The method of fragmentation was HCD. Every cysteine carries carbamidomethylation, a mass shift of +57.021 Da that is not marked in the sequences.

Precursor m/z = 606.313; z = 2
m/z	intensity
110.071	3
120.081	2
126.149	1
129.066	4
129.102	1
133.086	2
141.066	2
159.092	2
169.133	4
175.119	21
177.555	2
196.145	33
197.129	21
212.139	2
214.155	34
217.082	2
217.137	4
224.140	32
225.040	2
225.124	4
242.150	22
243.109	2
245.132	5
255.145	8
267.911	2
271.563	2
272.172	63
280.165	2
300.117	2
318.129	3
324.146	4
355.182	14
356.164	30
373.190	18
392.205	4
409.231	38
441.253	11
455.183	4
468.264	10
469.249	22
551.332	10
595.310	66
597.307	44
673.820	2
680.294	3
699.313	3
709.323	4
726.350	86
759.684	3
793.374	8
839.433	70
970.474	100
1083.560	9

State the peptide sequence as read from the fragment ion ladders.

The precursor, m/z 606.313 with charge state 2+, has neutral mass 1210.611 Da.

From a start of water plus a proton (19.018), the y ions read from the C-terminal end:
y1 175.119: +156.101 = R
y2 272.172: +97.053 = P
y3 409.231: +137.059 = H
y4 595.310: +186.079 = W
y5 726.350: +131.040 = M
y6 839.433: +113.083 = L/I
y7 970.474: +131.041 = M
y8 1083.560: +113.086 = L/I
MH+ exceeds the last y ion by 128.06, corresponding to Q

The b ladder begins at 1.007 (a proton) and is read from the N-terminus:
b2 242.150: +241.143 = perhaps L/I + Q (order unknown)
b3 373.190: +131.040 = M

The peptide comes out as QLMLMWHPR, calculated mass 1210.610 Da. Note that the steps do not separate L from I.

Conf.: 99%
Interpreted peaks: y1 +R at 175.119; y2 +P at 272.172; y3 +H at 409.231; y4 +W at 595.310; y5 +M at 726.350; y6 +L at 839.433; y7 +M at 970.474; y8 +L at 1083.560; b2 +QL at 242.150; b3 +M at 373.190; y2-NH3 at 255.145; y3-NH3 at 392.205; y5-NH3 at 709.323; b2-H2O at 224.140; b2-NH3 at 225.124; b3-H2O at 355.182; b3-NH3 at 356.164; b4-H2O at 468.264; b4-NH3 at 469.249; a2 at 214.155; precursor-H2O(2+) at 597.307; int(LM-CO) at 217.137; int(LM) at 245.132; int(MW) at 318.129; int(WH) at 324.146; int(MWH) at 455.183; H immonium at 110.071; W immonium at 159.092